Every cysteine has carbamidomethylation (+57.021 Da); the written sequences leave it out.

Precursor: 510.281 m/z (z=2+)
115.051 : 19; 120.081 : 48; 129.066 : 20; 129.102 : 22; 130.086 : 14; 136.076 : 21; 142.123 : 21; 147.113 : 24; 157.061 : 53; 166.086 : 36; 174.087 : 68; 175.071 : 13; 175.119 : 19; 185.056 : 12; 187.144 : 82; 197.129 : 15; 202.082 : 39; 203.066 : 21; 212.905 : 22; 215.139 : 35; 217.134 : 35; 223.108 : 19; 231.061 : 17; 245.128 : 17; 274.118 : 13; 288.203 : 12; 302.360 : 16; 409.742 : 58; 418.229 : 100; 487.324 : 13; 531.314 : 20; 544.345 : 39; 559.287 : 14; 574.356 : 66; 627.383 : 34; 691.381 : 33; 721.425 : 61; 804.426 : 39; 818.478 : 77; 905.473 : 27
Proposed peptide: NSPFSVQIK
Certainty: 99%
Runners-up: none
Molecular formula: C46H74N12O14; Share of listed intensity explained: 39%
Peaks accounted for:
immonium F	120.081
y1-H2O	129.102
y1-NH3	130.086
y1	147.113
a2	174.087
b2-NH3	185.056
b2	202.082
y7++	409.742
y4	487.324
internal PFSVQ	559.287
y5	574.356
y6	721.425
y7	818.478

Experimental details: Species: Legionella pneumophila. Protein cleavage by trypsin. Acquired on Q Exactive with HCD.